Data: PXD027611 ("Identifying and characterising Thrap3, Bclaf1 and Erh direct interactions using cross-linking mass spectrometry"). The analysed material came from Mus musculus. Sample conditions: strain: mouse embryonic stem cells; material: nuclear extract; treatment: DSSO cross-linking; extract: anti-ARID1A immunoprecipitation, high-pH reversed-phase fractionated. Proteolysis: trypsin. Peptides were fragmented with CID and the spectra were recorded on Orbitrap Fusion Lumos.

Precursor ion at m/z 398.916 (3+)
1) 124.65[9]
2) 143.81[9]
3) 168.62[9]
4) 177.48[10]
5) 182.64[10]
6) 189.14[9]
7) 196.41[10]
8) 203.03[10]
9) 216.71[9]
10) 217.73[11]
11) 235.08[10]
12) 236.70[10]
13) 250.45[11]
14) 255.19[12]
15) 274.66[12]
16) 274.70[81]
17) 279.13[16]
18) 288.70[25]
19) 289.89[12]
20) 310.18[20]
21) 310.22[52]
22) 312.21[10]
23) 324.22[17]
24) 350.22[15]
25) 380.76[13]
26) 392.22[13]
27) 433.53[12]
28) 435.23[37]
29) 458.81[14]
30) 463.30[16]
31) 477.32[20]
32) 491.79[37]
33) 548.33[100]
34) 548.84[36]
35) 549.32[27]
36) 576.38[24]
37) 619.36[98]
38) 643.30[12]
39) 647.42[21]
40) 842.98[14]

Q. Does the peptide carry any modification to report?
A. No reportable modification.

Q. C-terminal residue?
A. Tyrosine, Y.

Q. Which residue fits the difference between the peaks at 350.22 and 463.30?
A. The step is 113.08; leucine or isoleucine (L/I) has residue mass 113.08 and matches it.

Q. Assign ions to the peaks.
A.
y4²⁺: 274.66
y2: 279.13
b5²⁺: 288.70
y5²⁺: 310.18
b6²⁺: 324.22
b3: 350.22
b7²⁺: 380.76
y3: 435.23
b8²⁺: 458.81
b4: 463.30
LHLL internal: 477.32
y8²⁺: 491.79
b5: 576.38
y5: 619.36
b6: 647.42

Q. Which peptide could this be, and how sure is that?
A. {"VLHLLALRPY": "firm"}

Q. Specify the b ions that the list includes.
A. b3, b4, b5, b6, b7 and b8.